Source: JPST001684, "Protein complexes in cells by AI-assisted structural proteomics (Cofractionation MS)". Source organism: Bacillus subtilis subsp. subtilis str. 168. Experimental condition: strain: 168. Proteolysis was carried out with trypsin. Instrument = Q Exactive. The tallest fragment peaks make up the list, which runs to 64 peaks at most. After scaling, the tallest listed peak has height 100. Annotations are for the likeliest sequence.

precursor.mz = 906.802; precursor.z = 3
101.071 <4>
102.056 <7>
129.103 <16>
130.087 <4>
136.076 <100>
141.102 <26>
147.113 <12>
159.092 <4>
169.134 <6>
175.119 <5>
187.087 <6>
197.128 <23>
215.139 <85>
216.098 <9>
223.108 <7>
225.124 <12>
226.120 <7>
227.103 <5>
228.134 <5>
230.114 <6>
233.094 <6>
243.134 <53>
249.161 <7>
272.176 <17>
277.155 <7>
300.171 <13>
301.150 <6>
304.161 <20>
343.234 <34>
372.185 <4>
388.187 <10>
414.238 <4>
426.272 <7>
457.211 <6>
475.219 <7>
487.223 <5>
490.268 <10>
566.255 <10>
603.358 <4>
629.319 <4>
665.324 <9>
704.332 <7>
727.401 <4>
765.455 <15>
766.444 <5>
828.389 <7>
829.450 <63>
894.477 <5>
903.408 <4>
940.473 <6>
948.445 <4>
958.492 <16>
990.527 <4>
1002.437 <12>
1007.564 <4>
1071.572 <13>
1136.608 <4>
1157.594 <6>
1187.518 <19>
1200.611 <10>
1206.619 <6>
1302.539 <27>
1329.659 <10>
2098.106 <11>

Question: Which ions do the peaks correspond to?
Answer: y1 +K (147.113) | y3 +PV (343.234) | y4 +M[+15.9949] (490.268) | y5 +I (603.358) | y7 +PE (829.450) | y8 +E (958.492) | y9 +I (1071.572) | y10 +E (1200.611) | y11 +E (1329.659) | y11²⁺ (665.324) | y18 (2098.106) | b2 +EL (243.134) | y1-H2O (129.103) | y1-NH3 (130.087) | y4-CH4SO (426.272) | y7-CH4SO (765.455) | y8-H2O (940.473) | y17-NH3²⁺ (990.527) | b2-H2O (225.124) | b3-H2O (388.187) | b4-H2O (475.219) | b6-H2O (704.332) | b8-H2O (903.408) | a1 (102.056) | a2 (215.139) | int. PV-CO (169.134) | int. PV (197.128) | int. SQ (216.098) | int. EP (227.103) | int. LN (228.134) | int. QT (230.114) | int. LY-CO (249.161) | int. LY (277.155) | int. TQA (301.150) | int. NKE (372.185) | int. PEIM[+15.9949] (487.223) | Q immonium (101.071) | Y immonium (136.076)

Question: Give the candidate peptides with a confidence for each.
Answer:
1) ELYSQTQAILNKEEIEPEIM[+15.9949]PVK (prob. 0.99)

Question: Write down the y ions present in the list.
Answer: y1, y3, y4, y5, y7, y8, y9, y10, y11 and y18.

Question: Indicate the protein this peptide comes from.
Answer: Aspartate-semialdehyde dehydrogenase (asd, Q04797), residues 169 to 191.

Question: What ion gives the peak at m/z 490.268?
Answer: The ion at m/z 490.268 is y4, corresponding to the last 4 residues (MPVK), charge 1+.

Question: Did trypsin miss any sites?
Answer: Count: 1. Location: after K12.